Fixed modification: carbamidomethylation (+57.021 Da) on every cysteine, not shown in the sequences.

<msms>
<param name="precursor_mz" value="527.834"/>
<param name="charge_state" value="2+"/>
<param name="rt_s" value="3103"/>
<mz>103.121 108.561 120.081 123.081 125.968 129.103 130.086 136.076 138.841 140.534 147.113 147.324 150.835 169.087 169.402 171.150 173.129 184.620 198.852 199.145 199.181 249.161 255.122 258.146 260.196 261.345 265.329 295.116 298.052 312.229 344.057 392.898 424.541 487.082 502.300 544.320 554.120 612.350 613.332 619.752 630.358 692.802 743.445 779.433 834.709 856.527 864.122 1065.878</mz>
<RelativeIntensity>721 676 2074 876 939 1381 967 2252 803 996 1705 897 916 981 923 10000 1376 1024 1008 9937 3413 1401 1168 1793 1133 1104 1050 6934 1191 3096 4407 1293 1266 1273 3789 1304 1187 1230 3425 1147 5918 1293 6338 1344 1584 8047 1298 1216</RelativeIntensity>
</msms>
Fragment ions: y1 +K 147.113 | y2 +L 260.196 | y5 +AGN 502.300 | y6 +Q 630.358 | y7 +I 743.445 | y8 +L 856.527 | b2 +VV 199.145 | b3 +L 312.229 | y1-18 129.103 | y1-17 130.086 | y6-17 613.332 | a2 171.150
Top candidate: VVLIQAGNLK, probability 0.99
Modified residues: none
Theoretical neutral mass: 1053.6546 Da
Bond coverage: 6 of 9
From protein: Dynein heavy chain, putative (PBANKA_0507300, A0A509AIQ6)
Organism: Plasmodium berghei
Measured neutral mass: 1053.653 Da

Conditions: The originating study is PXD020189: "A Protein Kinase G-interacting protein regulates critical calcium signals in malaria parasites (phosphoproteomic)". Source organism: Plasmodium berghei ANKA. Proteins separated by SDS-PAGE, 180-220 kDa band excised, in-gel trypsin digestion, TiO2 then Fe-NTA phosphopeptide enrichment; nanoLC C18 90 min gradient, Orbitrap Fusion Lumos DDA with HCD. Sample details: strain: ANKA. Protease for the digest: trypsin. For these measurements the instrument was Orbitrap Fusion Lumos.